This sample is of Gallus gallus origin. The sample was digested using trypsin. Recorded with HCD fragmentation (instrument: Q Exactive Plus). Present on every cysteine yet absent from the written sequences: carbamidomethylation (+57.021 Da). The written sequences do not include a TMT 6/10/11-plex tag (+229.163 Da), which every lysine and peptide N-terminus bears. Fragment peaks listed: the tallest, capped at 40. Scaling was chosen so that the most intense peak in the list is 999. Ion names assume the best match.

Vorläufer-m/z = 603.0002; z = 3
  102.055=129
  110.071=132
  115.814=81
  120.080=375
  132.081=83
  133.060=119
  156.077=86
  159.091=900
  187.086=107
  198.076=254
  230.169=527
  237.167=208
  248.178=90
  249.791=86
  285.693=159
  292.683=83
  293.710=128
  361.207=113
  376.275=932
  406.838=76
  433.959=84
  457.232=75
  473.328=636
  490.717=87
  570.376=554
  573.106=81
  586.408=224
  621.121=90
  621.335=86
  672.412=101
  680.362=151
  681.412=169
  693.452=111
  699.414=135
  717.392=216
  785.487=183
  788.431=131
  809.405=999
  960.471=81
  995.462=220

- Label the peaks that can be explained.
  {"376.275": "y1 +K", "473.328": "y2 +P", "237.167": "y2^2", "570.376": "y3 +P", "285.693": "y3^2", "361.207": "b1 +M", "680.362": "b4 +AFT", "809.405": "b5 +E", "681.412": "y4-H2O", "102.055": "imm E", "120.080": "imm F", "159.091": "imm W", "230.169": "cleaved tag"}

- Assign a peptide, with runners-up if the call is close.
  * MAFTEWIEPPK: very high, 99%

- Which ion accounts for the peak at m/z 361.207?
  The identity of the m/z 361.207 peak is b1: the first residue (M), charge 1+.

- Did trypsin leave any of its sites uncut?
  No, none.

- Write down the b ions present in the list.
  b1, b4 and b5.

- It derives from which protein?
  SNF2 related chromatin remodeling ATPase 5 (SMARCA5, A0A8V0Y5Z2), residues 710 to 720.